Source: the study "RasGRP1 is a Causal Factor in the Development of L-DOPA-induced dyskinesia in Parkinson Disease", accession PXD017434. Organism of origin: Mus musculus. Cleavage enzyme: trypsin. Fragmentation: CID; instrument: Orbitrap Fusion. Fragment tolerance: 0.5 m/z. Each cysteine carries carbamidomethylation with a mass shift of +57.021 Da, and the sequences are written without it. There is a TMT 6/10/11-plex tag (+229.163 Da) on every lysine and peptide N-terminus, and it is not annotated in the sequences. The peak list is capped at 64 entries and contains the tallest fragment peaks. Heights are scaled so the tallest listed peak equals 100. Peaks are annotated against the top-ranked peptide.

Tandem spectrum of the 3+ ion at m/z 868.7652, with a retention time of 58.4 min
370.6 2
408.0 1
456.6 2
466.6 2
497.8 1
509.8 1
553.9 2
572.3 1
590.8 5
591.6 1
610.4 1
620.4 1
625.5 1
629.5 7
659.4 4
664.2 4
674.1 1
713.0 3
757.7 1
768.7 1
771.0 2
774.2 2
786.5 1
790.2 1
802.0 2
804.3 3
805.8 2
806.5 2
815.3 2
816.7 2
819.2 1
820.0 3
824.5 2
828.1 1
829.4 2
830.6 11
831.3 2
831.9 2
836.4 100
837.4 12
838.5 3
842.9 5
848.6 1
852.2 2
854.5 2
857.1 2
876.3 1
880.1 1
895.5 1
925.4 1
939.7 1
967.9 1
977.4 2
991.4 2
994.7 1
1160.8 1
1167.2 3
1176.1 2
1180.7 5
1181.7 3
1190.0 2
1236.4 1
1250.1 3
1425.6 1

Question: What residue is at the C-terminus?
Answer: Arginine [R].

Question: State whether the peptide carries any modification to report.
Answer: Yes, phosphorylation on S7.

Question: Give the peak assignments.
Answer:
713.0  y10++
805.8  y12++
1180.7  b6
590.8  b6++
664.2  y10-H3PO4++
977.4  b4-NH3
836.4  precursor-H3PO4+++
1181.7  b6 isotope

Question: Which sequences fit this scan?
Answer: YKEDADS[Phospho]PTEDGEKPR, highly likely

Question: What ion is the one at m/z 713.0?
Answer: The peak at m/z 713.0 is assigned to y10++, which represents the last 10 residues (SPTEDGEKPR), charge 2+.

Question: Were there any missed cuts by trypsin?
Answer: The chain stayed uncut after K2, which makes 1.